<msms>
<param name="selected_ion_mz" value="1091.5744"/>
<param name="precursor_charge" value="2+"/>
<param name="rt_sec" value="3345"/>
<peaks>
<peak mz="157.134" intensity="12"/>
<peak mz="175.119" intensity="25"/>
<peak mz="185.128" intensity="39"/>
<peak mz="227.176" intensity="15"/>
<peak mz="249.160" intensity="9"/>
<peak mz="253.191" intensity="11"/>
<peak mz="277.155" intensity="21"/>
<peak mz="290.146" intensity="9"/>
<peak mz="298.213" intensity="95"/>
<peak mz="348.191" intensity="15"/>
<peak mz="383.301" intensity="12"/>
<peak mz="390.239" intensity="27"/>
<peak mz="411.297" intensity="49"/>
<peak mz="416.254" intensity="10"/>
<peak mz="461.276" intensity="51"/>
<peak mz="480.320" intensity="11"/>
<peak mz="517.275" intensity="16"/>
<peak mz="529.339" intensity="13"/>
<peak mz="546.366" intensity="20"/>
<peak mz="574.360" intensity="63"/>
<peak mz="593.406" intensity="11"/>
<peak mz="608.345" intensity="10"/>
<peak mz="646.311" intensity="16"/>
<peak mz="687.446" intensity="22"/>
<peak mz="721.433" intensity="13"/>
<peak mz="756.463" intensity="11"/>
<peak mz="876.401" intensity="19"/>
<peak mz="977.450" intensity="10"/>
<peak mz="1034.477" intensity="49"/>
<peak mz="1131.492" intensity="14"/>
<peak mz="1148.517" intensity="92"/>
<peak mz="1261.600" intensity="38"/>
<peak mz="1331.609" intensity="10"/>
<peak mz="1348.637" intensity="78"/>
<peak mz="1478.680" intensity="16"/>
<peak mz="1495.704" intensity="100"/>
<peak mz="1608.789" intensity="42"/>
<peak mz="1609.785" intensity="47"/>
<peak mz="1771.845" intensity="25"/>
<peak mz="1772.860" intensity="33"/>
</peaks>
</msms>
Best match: AILLYIFSINGTTEENLDR
Estimated probability: 0.99
Mods: none
Precursor mass error: +1.1 ppm
Matched intensity: 92%
Cleavages seen: 15 of 18
Source protein: Syntaxin-binding protein 3 (STXBP3, O00186)
Species: Homo sapiens
Peak assignments: 1495.704 = y13, 298.213 = b3, 1148.517 = y10, 1348.637 = y12, 574.360 = b5, 461.276 = int. IFSI, 1034.477 = y9, 411.297 = b4, 1609.785 = y14 13C, 1608.789 = y14, 185.128 = b2, 1261.600 = y11, 1772.860 = y15 13C, 390.239 = int. LLY, 1771.845 = y15, 175.119 = y1, 687.446 = b6, 277.155 = int. LY, 546.366 = a5, 876.401 = y7, 646.311 = y5, 1478.680 = y13-NH3, 517.275 = y4, 227.176 = int. IL, 348.191 = int. IFS, 1131.492 = y10-NH3, 157.134 = a2, 383.301 = a4, 977.450 = y8, 1331.609 = y12-NH3, 249.160 = int. LY-CO, 290.146 = y2

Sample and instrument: organism=Homo sapiens. Digestion was done with trypsin. Precursor fragmentation: HCD.